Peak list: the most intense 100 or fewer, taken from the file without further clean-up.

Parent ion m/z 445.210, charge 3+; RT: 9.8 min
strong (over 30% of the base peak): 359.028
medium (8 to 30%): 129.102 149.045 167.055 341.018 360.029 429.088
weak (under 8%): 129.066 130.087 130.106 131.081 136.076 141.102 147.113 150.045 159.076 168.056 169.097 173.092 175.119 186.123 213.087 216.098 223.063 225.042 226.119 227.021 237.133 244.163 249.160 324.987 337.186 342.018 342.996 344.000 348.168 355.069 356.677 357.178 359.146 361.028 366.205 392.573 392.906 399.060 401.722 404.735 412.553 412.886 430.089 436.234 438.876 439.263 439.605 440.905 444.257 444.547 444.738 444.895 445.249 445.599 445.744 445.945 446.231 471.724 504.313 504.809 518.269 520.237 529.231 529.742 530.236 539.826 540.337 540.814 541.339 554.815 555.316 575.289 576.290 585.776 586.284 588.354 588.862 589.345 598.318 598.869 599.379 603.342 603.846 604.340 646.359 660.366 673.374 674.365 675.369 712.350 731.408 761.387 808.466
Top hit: YIDTEHGGSQAR (90%)
Mods: none
Chemical formula: C55H84N18O21
From protein: Protein transport protein Sec23A (SEC23A, Q15436)
Protein's organism: Homo sapiens
Fragment ions: 136.076 immonium Y, 175.119 y1, 249.160 a2, 348.168 y7-NH3^2, 356.677 y7^2, 357.178 y7^2 isotope, 471.724 y9^2, 518.269 y5, 520.237 y10-H2O^2, 529.231 y10^2, 575.289 y6, 576.290 y6 isotope, 585.776 y11^2, 712.350 y7

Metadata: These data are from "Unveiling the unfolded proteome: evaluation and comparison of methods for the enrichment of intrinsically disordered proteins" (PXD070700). Sample from Homo sapiens. Experimental condition: strain: MDA-MB-231; material: cells; health: breast adenocarcinoma; medium: DMEM with 10% fetal bovine serum. Digest: trypsin. Spectra were acquired by HCD fragmentation; the instrument was Orbitrap Exploris 240.